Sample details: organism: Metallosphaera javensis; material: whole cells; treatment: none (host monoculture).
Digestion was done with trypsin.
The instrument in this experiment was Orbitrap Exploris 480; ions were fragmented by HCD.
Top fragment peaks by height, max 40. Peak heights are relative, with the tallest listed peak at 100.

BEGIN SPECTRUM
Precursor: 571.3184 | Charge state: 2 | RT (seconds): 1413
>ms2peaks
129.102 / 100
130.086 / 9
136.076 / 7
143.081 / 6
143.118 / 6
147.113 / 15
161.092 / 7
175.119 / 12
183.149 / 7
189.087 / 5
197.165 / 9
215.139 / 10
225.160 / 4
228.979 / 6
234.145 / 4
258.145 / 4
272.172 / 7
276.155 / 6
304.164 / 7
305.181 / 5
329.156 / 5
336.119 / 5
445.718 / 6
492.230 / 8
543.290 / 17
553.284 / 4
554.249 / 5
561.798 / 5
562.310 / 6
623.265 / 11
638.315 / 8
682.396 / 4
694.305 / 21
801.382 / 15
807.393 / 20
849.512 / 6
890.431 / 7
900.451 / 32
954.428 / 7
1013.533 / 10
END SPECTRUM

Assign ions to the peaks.
147.113 (y1), 234.145 (y2), 305.181 (y3), 638.315 (y6), 801.382 (y7), 900.451 (y8), 1013.533 (y9), 129.102 (y1-H2O), 130.086 (y1-NH3), 225.160 (b2-NH3), 562.310 (precursor-H2O^2), 136.076 (Imm-Y)

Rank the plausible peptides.
  KIVYTTMASK (firm, 99%)